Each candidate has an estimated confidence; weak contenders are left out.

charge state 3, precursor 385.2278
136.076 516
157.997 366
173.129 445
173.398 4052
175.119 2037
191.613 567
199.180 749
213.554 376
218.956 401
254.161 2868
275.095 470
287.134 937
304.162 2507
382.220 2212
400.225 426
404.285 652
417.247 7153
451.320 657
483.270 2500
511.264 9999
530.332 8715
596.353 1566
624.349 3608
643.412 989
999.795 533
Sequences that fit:
1. RPQEILIER | 99%
Bond coverage: 7 of 8; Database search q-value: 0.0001; Order not shown by the fragments: R1-P2
Peak identities: 175.119 y1, 304.162 y2, 417.247 y3, 530.332 y4, 643.412 y5, 254.161 b2, 382.220 b3, 191.613 b3 2+, 511.264 b4, 624.349 b5, 287.134 y2-NH3, 400.225 y3-NH3, 483.270 a4, 596.353 a5

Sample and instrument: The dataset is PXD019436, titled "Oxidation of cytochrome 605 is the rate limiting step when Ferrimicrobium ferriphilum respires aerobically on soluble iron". Origin (species): Ferrimicrobium acidiphilum DSM 19497. Recorded for this sample: run type: fraction series; strain: DSM 19497; material: cells; fraction: basic reverse phase fraction 05. The peptides result from digestion with trypsin. Acquired on Orbitrap Fusion with HCD.